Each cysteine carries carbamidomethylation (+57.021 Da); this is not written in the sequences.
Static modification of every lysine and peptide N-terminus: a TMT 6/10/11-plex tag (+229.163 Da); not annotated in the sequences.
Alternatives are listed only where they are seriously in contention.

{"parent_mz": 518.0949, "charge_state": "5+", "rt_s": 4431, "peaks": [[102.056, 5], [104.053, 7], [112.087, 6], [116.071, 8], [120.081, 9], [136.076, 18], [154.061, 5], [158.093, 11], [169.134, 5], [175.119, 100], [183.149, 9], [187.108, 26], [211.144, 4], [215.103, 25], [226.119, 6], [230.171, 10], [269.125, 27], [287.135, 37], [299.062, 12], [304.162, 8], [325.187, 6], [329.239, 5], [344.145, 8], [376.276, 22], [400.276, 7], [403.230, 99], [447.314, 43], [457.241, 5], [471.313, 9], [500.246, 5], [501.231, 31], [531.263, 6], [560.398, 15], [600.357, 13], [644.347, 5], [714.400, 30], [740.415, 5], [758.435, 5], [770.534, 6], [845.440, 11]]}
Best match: VAAENMYGVGEPVQAAPIIAK
Estimated probability: 99%
Modified residues: only the fixed ones; Chemical formula: C111[13C]8H194N26[15N]2O33S; Precursor error: +3.4 ppm; Intensity explained: 31%; Backbone bonds with an ion: 10 of 20; From protein: Titin (Ttn, A2ASS6); Position in protein: 15646-15666; Species: Mus musculus; Precursor neutral mass: 2585.438 Da; Residues the ladder does not order: Y7-A16, P17-I18
Annotation:
102.056  immonium E
104.053  immonium M
136.076  immonium Y
230.171  cleaved tag
325.187  internal-PVQ
329.239  b1
376.276  y1
400.276  b2
447.314  y2
471.313  b3
560.398  y3
600.357  b4
714.400  b5
770.534  y5
845.440  b6

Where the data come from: The sample comes from Mus musculus. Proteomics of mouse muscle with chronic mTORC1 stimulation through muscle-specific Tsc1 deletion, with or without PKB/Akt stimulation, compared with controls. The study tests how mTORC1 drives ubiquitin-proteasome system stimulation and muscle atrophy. Experimental condition: material: skeletal muscle. enzyme=trypsin. Instrument of acquisition: Q Exactive HF.